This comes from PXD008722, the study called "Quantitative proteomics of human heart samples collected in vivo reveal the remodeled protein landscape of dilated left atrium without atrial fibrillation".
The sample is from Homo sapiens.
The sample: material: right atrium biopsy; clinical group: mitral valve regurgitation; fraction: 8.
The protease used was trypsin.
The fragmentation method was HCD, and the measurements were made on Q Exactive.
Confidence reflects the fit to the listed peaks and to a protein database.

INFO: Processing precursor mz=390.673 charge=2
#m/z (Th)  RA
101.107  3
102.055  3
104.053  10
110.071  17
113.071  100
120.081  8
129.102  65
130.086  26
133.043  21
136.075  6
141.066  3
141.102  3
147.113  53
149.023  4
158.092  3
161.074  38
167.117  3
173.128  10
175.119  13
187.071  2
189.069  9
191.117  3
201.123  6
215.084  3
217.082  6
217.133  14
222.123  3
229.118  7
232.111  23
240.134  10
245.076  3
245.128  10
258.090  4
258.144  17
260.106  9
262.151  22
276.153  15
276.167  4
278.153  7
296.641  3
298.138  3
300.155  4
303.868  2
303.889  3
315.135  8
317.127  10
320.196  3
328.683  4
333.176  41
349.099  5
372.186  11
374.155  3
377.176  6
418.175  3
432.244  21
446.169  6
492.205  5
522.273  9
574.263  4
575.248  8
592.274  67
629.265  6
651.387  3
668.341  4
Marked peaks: Imm-K = 101.107; Imm-E = 102.055; Imm-M = 104.053; y1-H2O = 129.102; y1-NH3 = 130.086; Imm-C(cam) = 133.043; y1 = 147.113; a2 = 161.074; b2 = 189.069; y2-H2O = 258.144; y2 = 276.153; y5²⁺ = 296.641; int C(+57.02)VG = 317.127; y3 = 333.176; b3 = 349.099; y4 = 432.244; int C(+57.02)VGE = 446.169; y5-H2O = 574.263; y5-NH3 = 575.248; y5 = 592.274
Top hit: GMC(+57.02)VGEK - very strong, 98%
Monoisotopic mass: 779.3306 Da
Bond coverage: 5 of 6
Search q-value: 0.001